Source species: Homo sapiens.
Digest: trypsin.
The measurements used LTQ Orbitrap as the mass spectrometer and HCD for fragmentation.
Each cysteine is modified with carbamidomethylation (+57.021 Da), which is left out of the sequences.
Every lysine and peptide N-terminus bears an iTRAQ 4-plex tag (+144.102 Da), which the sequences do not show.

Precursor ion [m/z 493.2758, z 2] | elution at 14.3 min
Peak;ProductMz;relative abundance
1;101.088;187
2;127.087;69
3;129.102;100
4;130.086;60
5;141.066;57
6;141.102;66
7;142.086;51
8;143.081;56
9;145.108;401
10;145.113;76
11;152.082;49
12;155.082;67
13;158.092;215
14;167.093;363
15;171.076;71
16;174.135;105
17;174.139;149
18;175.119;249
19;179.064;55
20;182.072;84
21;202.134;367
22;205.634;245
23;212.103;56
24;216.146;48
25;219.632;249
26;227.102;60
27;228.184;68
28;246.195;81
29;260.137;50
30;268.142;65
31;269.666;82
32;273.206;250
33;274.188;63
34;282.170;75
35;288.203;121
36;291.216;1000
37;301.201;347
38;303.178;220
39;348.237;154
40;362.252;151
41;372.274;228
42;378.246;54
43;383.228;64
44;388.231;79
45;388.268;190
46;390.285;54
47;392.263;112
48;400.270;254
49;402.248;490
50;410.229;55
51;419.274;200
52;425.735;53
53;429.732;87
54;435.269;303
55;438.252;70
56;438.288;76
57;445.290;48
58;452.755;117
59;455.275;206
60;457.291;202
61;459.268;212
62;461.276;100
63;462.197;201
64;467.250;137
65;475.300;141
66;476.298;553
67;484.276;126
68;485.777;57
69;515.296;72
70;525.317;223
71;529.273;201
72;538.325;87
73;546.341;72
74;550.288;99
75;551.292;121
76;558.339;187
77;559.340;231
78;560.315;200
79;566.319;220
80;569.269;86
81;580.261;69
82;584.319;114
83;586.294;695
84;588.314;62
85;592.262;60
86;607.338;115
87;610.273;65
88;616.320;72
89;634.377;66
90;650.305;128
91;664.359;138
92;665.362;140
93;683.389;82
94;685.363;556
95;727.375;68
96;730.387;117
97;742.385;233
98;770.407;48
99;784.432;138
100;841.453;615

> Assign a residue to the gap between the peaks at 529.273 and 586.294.
For a gap of 57.021, the match is glycine (G), with residue mass 57.021.

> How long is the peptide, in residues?
9 amino acid residues.

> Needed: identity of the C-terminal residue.
R, that is, arginine.

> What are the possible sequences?
#1 GVVGPQ(+0.98)GAR (confidence 90%)

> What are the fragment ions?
{"175.12": "y1", "303.18": "y3", "529.27": "y5", "586.29": "y6", "685.36": "y7", "784.43": "y8", "202.13": "b1", "301.20": "b2", "400.27": "b3", "457.29": "b4", "683.39": "b6", "158.09": "y1-NH3", "569.27": "y6-NH3", "174.14": "a1", "273.21": "a2", "372.27": "a3", "484.28": "precursor-H2O^2", "145.11": "tag ion"}

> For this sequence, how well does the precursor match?
The error is -10.5 ppm, given a calculated m/z of 493.2810.

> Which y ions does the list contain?
y1, y3, y5, y6, y7 and y8.

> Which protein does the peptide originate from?
Collagen alpha-2(I) chain (COL1A2, P08123), residues 157 to 165.